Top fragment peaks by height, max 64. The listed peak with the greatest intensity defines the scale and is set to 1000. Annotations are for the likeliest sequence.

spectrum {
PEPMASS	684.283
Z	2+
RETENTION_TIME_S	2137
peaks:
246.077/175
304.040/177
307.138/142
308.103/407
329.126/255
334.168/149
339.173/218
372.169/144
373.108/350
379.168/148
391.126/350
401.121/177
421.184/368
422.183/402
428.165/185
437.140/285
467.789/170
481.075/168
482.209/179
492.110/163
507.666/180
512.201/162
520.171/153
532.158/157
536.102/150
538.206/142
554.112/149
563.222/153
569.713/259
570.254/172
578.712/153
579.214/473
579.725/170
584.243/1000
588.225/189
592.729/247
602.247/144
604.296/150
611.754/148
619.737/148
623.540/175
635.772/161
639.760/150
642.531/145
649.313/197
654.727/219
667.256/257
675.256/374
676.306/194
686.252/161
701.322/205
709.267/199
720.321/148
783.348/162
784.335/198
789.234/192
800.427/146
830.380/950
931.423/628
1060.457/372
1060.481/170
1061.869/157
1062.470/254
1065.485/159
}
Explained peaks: y2 (307.138) | b2 (308.103) | internal C(cam)ET (391.126) | y4 (421.184) | b3 (437.140) | b4 (538.206) | y5 (584.243) | y10-NH3++ (602.247) | b5-H2O (667.256) | b6 (784.335) | y7 (830.380) | y8 (931.423) | y9 (1060.481)
Putative peptide: FC(cam)ETFVYGGC(cam)K [99%]
Chemical formula: C61H86N14O18S2
Calculated monoisotopic mass: 1366.5686 Da
Intensity explained: 33%
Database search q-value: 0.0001
Precursor neutral mass: 1366.551 Da
Specificity: one end was not made by the enzyme
Residues the ladder does not order: F1-C2, F5-V6, C10-K11

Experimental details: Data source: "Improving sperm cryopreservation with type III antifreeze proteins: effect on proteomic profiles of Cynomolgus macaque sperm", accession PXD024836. Conditions of this sample: organism: Macaca fascicularis; material: sperm. Cleaved with trypsin. Data were collected on timsTOF Pro.